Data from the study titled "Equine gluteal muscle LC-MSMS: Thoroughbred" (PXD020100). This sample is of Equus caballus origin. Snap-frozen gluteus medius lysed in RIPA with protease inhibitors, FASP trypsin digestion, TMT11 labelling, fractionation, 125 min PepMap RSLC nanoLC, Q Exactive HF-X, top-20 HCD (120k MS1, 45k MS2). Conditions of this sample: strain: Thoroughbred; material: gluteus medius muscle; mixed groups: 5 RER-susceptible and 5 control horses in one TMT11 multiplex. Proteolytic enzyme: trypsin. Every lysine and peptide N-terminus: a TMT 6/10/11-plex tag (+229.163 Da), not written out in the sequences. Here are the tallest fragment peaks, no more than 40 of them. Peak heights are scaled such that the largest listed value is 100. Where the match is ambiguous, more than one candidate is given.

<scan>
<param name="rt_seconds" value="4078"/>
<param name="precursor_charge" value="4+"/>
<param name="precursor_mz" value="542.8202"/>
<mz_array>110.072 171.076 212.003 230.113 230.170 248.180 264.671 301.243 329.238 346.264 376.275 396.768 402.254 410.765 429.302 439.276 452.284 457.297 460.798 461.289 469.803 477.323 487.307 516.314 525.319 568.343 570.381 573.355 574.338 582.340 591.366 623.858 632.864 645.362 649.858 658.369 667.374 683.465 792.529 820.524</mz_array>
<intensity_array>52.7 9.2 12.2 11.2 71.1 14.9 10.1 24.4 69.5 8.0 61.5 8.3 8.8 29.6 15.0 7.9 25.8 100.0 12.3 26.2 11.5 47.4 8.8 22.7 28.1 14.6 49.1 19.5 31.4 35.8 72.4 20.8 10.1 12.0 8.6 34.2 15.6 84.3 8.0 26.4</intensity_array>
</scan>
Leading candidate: VQLLHTQNTSLINTK
Conf.: high, 99%
PTMs: only the fixed ones; Chemical formula: C90[13C]8H168N24[15N]2O28; Calculated monoisotopic mass: 2167.2730 Da; Matched intensity: 85%; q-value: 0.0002; Precursor neutral mass: 2167.252 Da; Residues the ladder does not order: S10-I12
Assigned peaks: 457.297 is b2 | 683.465 is b4 | 591.366 is y3 | 230.170 is cleaved tag | 329.238 is b1 | 376.275 is y1 | 110.072 is immonium H | 570.381 is b3 | 477.323 is y2 | 582.340 is b8++ | 574.338 is y3-NH3 | 410.765 is b5++ | 525.319 is b7++ | 820.524 is b5 | 461.289 is b6++ | 452.284 is b6-H2O++ | 301.243 is a1 | 516.314 is b7-H2O++ | 623.858 is b9-H2O++ | 573.355 is y3-H2O | 667.374 is b10-H2O++ | 429.302 is a2 | 230.113 is int(TQ) | 632.864 is b9++ | 402.254 is b5-NH3++ | 792.529 is a5